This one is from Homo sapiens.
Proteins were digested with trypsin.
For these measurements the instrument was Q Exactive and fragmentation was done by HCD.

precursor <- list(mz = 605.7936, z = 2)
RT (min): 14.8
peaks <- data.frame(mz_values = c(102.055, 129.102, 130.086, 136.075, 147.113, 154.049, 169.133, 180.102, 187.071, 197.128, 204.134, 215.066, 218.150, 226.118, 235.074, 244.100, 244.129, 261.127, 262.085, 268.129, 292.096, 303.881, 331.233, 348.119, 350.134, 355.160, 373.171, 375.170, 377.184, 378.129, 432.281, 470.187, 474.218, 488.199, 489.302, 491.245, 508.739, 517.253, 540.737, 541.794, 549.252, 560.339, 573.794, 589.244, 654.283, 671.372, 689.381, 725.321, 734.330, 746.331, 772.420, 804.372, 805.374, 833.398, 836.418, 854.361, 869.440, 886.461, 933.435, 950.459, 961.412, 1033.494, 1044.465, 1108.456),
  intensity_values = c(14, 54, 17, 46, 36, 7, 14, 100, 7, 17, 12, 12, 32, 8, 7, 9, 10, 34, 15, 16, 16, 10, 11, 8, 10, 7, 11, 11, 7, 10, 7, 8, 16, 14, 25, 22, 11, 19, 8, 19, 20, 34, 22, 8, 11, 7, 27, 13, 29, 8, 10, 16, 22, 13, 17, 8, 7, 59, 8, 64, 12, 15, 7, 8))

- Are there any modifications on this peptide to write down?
  Yes, the peptide has oxidation on M2 and oxidation on M4.

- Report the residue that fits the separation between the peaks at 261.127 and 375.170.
  The spacing comes out at 114.043. That corresponds to asparagine (N), residue mass 114.043.

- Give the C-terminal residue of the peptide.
  Lysine [K].

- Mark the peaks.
  147.113 → y1 +K
218.150 → y2 +A
331.233 → y3 +L
432.281 → y4 +T
489.302 → y5 +G
560.339 → y6 +A
689.381 → y7 +E
836.418 → y8 +M(+15.99)
950.459 → y9 +N
549.252 → y10^2 +M(+15.99)
261.127 → b2 +IM(+15.99)
375.170 → b3 +N
129.102 → y1-H2O
130.086 → y1-NH3
671.372 → y7-H2O
772.420 → y8-CH4SO
886.461 → y9-CH4SO
933.435 → y9-NH3
1033.494 → y10-CH4SO
517.253 → y10-CH4SO^2
540.737 → y10-NH3^2
197.128 → b2-CH4SO
573.794 → prec-CH4SO^2
348.119 → internal M(+15.99)EA
102.055 → E immonium

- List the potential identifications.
  IM(+15.99)NM(+15.99)EAGTLAK
Est. probability: 99%
Lower-ranked matches: none

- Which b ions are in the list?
  b2 and b3.

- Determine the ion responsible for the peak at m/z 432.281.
  Peak at m/z 432.281, assigned y4: the last 4 residues (TLAK), charge 1+.

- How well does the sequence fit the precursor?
  Error in ppm: -0.6 (calculated m/z 605.7939).